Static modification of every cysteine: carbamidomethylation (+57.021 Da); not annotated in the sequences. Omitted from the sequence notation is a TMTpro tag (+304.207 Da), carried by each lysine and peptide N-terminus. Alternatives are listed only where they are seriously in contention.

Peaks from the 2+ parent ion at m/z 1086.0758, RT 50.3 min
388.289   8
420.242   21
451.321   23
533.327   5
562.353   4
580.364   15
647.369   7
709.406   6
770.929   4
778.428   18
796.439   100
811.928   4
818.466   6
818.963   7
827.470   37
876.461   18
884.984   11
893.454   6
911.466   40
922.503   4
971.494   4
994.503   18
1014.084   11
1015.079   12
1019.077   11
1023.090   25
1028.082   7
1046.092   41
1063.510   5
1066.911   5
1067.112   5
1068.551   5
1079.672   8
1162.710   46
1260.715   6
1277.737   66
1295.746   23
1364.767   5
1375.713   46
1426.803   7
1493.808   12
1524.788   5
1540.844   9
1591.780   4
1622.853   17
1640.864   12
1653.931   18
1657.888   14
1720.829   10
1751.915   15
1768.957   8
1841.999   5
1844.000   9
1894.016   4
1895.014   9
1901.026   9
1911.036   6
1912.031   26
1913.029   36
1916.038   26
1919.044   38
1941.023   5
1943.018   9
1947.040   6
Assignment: DINKT[+79.9663]DSEEK, 0.75; DINKTDS[+79.9663]EEK, 0.20
The fragments leave the site open.
Fragment assignments (top candidate):
b1	420.242
y1	451.321
b2	533.327
y2-H2O	562.353
y2	580.364
b3	647.369
y3	709.406
y8-H3PO4++	770.929
y4-H2O	778.428
y4	796.439
b9-H3PO4++	811.928
y9-H3PO4++	827.470
y9++	876.461
y5-H2O	893.454
y5	911.466
y6-H3PO4	994.503
b4	1079.672
b5-H3PO4	1162.710
b6-H3PO4	1277.737
b7-H3PO4	1364.767
b6	1375.713
y7-H3PO4	1426.803
b8-H3PO4	1493.808
y7	1524.788
y8-H3PO4	1540.844
b8	1591.780
b9-H3PO4	1622.853
y9-H3PO4	1653.931
b9	1720.829
y9	1751.915

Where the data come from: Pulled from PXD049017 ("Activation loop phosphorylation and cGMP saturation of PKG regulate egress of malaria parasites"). Organism(s): Plasmodium falciparum 3D7. Peptides were produced with trypsin as the protease. Instrument and fragmentation method: Orbitrap Eclipse, CID.